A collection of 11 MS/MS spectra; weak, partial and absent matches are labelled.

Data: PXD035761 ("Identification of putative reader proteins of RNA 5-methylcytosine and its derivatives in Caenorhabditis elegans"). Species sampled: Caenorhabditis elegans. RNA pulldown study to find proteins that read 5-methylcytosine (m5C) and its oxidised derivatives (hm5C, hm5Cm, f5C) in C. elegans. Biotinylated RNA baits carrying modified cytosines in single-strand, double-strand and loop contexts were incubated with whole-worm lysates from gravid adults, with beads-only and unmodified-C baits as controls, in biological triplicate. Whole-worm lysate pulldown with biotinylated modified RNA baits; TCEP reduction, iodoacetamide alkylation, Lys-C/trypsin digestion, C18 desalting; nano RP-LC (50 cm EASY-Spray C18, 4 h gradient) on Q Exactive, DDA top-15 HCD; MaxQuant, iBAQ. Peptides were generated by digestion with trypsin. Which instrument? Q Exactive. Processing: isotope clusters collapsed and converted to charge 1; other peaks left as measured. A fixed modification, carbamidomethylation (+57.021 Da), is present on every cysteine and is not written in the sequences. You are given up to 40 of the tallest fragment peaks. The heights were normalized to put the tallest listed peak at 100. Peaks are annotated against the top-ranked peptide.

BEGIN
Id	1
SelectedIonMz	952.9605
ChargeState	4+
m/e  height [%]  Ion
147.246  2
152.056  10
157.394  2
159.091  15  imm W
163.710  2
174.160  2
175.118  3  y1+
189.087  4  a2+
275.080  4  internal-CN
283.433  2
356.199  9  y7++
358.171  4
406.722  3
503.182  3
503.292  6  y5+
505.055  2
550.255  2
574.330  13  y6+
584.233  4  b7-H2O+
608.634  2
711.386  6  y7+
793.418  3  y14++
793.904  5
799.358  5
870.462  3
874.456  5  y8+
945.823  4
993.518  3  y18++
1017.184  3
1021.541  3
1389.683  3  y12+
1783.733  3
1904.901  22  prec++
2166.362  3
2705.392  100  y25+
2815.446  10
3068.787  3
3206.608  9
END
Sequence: SEN[Deamidated]GGGVCNVEPGTVIDHTIVSPVLSEWYHAGSLAR
Match confidence: 80%
Other contenders: SENGGGVCN[Deamidated]VEPGTVIDHTIVSPVLSEWYHAGSLAR (confidence 5%)
Measured neutral mass: 3807.813 Da

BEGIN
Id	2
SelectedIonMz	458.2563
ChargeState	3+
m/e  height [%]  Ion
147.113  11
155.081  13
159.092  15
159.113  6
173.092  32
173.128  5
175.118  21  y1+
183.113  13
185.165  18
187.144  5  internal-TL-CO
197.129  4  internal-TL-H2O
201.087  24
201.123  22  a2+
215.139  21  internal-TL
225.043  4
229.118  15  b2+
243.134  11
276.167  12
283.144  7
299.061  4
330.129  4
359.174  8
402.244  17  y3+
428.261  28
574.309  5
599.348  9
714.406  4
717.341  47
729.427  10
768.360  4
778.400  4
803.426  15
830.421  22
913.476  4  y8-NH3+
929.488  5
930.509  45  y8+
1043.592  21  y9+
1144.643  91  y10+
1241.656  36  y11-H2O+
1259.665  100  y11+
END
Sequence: LDTLSIRGN[Deamidated]NIR
Match confidence: 85%
Other contenders: none of these (confidence 15%)
Molecular formula: C57H101N19O20; Cleavages seen: 6 of 11; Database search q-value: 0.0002; Measured neutral mass: 1371.747 Da

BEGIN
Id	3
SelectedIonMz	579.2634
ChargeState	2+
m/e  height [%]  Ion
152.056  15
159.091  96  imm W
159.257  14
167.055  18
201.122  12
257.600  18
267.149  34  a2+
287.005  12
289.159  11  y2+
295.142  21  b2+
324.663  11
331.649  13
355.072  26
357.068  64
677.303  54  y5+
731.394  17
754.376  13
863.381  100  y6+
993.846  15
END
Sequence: FFWMQENR
Match confidence: 65%
Other contenders: none of these (confidence 35%)
Measured neutral mass: 1156.512 Da

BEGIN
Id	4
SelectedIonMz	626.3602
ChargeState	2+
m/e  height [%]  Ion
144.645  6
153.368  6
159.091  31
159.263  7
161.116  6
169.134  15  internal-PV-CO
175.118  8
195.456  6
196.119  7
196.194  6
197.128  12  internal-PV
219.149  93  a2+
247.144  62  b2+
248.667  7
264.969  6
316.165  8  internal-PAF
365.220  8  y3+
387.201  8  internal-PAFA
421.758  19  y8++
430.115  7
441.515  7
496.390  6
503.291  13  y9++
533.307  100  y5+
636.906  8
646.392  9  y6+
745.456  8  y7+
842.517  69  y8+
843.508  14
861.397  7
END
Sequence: FVYPVLPAFAK
Match confidence: 99%
Molecular formula: C65H94N12O13; Cleavages seen: 6 of 10; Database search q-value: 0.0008; Measured neutral mass: 1250.706 Da

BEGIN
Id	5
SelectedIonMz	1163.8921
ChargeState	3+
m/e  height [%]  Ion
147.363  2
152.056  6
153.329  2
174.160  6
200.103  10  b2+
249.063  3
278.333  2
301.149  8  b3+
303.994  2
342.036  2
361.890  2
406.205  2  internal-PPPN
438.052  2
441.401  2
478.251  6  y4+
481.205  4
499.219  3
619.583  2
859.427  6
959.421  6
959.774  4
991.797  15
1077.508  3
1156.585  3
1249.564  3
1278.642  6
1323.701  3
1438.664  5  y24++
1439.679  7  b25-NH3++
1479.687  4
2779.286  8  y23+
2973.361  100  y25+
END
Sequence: AQTLTPPPNPQQQLYDEEDLLRESMDTTEK via the M+2 peak
Match confidence: 60%
Other contenders: none of these (confidence 40%)
Measured neutral mass: 3488.654 Da (M+2 peak)

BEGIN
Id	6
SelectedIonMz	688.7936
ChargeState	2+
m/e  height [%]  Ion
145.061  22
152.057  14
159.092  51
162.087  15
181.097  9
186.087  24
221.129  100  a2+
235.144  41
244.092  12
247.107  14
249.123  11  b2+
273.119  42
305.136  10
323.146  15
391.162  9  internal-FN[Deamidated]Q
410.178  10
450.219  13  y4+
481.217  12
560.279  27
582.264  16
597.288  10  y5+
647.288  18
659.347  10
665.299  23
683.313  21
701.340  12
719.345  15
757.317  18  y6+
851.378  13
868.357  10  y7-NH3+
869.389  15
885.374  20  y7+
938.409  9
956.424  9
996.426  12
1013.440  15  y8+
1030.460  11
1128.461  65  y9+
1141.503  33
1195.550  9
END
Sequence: TFN[Deamidated]QQCFSSEK
Match confidence: 98%
Molecular formula: C58H85N15O22S; Cleavages seen: 6 of 10; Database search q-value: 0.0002; Measured neutral mass: 1375.573 Da

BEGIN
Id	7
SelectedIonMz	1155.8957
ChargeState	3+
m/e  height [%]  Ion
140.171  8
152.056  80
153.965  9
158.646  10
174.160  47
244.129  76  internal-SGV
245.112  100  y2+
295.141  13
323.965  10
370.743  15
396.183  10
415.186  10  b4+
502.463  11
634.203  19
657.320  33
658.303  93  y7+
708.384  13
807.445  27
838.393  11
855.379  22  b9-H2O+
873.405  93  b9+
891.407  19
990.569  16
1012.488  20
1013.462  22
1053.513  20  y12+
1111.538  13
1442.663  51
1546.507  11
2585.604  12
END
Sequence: AQQSQSSGVPGTNTTTQGATVPSAGVPAGVAPGGTTPQ[Deamidated]
Match confidence: 55%
Other contenders: none of these (confidence 45%)
Measured neutral mass: 3464.665 Da

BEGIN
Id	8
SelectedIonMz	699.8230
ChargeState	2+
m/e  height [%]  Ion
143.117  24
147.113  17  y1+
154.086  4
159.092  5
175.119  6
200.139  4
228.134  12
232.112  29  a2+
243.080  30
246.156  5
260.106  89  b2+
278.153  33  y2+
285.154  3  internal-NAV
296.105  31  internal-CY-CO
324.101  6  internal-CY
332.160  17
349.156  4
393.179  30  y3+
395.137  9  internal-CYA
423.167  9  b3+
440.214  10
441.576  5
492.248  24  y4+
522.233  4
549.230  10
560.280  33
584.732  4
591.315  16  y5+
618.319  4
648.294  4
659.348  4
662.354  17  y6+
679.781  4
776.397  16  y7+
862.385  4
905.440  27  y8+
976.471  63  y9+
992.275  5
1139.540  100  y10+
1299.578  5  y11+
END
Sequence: VCYAQ[Deamidated]NAVVDMK
Match confidence: 98%
Molecular formula: C59H95N15O20S2; Cleavages seen: 11 of 11; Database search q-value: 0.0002; Measured neutral mass: 1397.631 Da

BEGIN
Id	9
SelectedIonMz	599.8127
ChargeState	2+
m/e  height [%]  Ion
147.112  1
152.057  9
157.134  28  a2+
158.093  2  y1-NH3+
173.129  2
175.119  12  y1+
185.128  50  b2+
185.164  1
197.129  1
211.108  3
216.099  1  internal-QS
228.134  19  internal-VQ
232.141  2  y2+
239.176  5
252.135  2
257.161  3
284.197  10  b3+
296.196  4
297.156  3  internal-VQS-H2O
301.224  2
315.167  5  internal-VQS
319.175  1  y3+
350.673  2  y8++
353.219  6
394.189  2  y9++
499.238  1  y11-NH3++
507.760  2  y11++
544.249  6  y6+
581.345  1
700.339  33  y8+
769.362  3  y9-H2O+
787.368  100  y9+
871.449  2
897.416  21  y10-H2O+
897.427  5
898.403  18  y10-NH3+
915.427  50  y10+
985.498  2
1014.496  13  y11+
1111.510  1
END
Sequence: ALVQSVGN[Ammonia-loss]GASGR
Match confidence: 70%
Other contenders: none of these (confidence 30%)
Measured neutral mass: 1197.611 Da

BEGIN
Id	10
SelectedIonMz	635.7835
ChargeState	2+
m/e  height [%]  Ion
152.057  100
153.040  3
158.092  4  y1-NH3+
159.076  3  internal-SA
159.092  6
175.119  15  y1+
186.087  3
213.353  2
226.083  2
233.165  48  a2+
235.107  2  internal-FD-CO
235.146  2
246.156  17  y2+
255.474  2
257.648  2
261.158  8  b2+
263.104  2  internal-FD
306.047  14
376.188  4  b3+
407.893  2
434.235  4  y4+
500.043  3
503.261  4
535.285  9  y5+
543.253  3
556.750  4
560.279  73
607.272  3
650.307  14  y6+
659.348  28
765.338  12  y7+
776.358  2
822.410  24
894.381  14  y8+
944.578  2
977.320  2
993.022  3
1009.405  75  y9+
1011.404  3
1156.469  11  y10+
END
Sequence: LFDEDDTTSAR via the M+1 peak
Match confidence: 99%
Molecular formula: C52H80N14O23; Cleavages seen: 9 of 10; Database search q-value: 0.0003; Measured neutral mass: 1269.552 Da (M+1 peak)

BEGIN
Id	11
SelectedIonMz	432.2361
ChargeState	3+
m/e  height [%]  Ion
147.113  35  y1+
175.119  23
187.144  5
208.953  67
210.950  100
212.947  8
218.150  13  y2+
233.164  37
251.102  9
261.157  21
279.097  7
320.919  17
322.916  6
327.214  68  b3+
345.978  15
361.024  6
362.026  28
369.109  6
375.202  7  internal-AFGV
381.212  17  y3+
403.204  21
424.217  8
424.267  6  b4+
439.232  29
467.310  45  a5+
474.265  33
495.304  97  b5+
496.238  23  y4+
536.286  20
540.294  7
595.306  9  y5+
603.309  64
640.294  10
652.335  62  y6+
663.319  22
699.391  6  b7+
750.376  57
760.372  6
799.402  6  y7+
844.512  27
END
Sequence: RLGPAFGVDYAK via the M+1 peak
Match confidence: 99%
Molecular formula: C60H92N16O16; Cleavages seen: 9 of 11; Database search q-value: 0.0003; Measured neutral mass: 1293.686 Da (M+1 peak)